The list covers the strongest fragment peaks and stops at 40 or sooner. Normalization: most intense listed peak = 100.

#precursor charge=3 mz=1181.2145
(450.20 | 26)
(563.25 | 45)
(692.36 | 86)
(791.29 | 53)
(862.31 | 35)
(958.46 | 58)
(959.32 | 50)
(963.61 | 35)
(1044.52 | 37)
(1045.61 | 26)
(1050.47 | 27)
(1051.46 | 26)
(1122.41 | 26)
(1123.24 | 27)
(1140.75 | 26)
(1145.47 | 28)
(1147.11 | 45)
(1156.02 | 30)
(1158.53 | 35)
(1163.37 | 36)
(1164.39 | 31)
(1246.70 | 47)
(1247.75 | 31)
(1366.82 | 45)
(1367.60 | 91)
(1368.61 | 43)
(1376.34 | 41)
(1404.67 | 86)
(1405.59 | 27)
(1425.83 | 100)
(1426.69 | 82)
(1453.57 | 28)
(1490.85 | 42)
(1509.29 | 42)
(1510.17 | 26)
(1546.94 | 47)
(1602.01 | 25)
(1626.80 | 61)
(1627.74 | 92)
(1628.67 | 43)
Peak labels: 450.20 -> y_3, 563.25 -> y_4, 692.36 -> y_5, 791.29 -> y_6, 862.31 -> y_7, 963.61 -> y_8, 1050.47 -> y_9, 958.46 -> y_18++, 1123.24 -> y_21++, 1158.53 -> y_22++, 1509.29 -> y_28++, 1602.01 -> y_31++, 1246.70 -> b_25++, 1376.34 -> b_28++, 1425.83 -> b_29++, 1546.94 -> b_31++, 1626.80 -> b_16 or b_32++
Match: IIIGGAPISQEFADDVGADGYSEDASTAVELC(cam)DR
Chance of being right: 0.90
Modified residues: carbamidomethylation on C32 | Formula: C150H233N39O58S | Monoisotopic mass: 3540.6202 Da | Matched intensity: 44% | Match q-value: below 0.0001 | Order not fixed by the main ion series: G4-A6, P7-F12, D14-V16, G17-A25, C32-R34

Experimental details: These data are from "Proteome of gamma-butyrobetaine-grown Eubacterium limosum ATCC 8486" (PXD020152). Sample origin: Eubacterium limosum. Sample conditions: strain: ATCC 8486; genome: CP019962.1; material: cells; treatment: gamma-butyrobetaine as growth substrate; dose: 50 mM; medium: defined anaerobic low salt medium. Enzyme used for proteolysis: trypsin. Recorded on Orbitrap Fusion. Fragment m/z values are accurate only to about 0.5.